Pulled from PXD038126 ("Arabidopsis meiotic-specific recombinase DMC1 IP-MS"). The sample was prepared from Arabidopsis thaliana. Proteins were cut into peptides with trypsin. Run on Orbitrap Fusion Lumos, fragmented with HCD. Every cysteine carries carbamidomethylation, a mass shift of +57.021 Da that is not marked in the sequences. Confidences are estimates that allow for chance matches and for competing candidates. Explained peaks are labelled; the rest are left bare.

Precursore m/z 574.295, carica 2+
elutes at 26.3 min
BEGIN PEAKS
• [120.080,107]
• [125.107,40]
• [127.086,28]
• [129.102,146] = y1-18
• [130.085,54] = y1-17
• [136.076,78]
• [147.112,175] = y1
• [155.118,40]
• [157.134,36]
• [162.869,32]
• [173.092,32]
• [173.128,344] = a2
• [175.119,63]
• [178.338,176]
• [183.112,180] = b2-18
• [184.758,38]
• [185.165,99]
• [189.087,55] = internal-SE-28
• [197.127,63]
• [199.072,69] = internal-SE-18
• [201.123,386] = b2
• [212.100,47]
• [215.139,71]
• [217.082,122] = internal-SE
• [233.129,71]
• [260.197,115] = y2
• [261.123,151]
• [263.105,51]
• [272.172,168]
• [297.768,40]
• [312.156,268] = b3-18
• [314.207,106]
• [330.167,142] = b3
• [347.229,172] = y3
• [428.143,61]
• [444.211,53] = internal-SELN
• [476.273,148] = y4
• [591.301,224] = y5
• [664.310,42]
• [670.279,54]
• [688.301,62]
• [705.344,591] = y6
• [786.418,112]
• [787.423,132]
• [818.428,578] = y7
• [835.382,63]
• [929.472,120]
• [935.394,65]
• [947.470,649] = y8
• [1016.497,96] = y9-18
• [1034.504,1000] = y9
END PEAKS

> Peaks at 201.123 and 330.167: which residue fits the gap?
Observed difference: 129.044. Matching residue: glutamate (E). Residue mass: 129.043.

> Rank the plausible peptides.
LSELNDESIK, confident, 99%

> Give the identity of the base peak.
What appears at m/z 1034.504 is y9, namely the last 9 residues (SELNDESIK), charge 1+.